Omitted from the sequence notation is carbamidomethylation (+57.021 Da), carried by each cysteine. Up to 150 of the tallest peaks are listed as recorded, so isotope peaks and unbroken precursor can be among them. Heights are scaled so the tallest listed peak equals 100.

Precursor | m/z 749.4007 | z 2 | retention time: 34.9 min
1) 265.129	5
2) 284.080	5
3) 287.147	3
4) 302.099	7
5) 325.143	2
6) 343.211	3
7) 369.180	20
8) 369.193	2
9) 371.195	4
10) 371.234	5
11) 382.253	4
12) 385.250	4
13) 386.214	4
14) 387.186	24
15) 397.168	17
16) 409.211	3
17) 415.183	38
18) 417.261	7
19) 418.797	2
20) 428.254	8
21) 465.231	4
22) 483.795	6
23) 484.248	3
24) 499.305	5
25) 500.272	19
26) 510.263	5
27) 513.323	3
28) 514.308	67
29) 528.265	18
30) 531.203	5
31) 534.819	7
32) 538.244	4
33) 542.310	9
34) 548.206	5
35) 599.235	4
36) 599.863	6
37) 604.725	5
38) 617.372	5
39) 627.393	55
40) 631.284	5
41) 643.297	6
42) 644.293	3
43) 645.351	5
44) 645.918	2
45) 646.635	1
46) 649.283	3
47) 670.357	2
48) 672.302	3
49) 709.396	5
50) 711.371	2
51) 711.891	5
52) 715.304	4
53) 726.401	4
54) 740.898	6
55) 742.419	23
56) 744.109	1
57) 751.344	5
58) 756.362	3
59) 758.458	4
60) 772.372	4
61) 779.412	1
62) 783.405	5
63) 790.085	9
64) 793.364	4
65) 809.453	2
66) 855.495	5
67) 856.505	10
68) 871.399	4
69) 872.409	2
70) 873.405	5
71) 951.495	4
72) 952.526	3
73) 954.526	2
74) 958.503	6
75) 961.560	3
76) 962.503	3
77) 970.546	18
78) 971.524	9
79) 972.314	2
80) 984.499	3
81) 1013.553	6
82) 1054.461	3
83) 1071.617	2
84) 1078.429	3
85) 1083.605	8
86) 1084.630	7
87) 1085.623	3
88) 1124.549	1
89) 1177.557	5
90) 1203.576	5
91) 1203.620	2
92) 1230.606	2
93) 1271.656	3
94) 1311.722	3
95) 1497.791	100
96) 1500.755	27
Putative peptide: EGDIIDIDIPNRK
Confidence: very strong
Other contenders: n/a
Intensity explained: 59%
Protein's organism: Brucella abortus
What each peak is: 417.261 y3; 514.308 y4; 627.393 y5; 742.419 y6; 855.495 y7; 428.254 y7^2; 970.546 y8; 1083.605 y9; 542.310 y9^2; 1311.722 y11; 302.099 b3; 415.183 b4; 528.265 b5; 643.297 b6; 756.362 b7; 871.399 b8; 984.499 b9; 952.526 y8-H2O; 397.168 b4-H2O; 510.263 b5-H2O; 1177.557 b11-H2O; 387.186 a4; 500.272 a5; 740.898 precursor-NH3^2; 1497.791 precursor; 872.409 b8 iso1

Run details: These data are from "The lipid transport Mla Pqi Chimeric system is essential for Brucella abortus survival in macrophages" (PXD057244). Taxon: Brucella abortus. Proteins were subjected to digestion with trypsin. Spectrometer: timsTOF Pro.